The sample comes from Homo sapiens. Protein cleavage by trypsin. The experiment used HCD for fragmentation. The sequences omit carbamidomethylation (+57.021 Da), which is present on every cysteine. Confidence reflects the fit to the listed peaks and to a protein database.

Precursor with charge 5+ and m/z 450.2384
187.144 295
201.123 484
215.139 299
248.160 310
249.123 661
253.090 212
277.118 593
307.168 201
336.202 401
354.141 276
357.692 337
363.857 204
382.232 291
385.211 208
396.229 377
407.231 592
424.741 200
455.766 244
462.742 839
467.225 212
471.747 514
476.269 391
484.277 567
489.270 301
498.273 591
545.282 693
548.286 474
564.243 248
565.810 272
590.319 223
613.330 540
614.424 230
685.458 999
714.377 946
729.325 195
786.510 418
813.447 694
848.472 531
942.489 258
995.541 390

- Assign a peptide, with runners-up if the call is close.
  - VVHAKGAGAFGYFEVTHDITK, probability 98%

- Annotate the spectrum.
  internal-IT-CO = 187.144; internal-VT = 201.123; internal-IT = 215.139; y2+ = 248.160; internal-FE-CO = 249.123; internal-FE = 277.118; y5++ = 307.168; b3+ = 336.202; internal-THD = 354.141; y6++ = 357.692; y9+++ = 363.857; b9++ = 396.229; y8-H2O++ = 462.742; internal-EVTH = 467.225; y8++ = 471.747; y4+ = 476.269; b11-H2O++ = 489.270; b11++ = 498.273; y9++ = 545.282; y5+ = 613.330; y6+ = 714.377; y7+ = 813.447; y8+ = 942.489; b11+ = 995.541

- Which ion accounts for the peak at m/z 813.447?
  The identity of the m/z 813.447 peak is y7+: the last 7 residues (VTHDITK), charge 1+.

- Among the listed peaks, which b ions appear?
  b3, b9 and b11.

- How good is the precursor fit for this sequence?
  Error in ppm: +3.2 (calculated m/z 450.2370).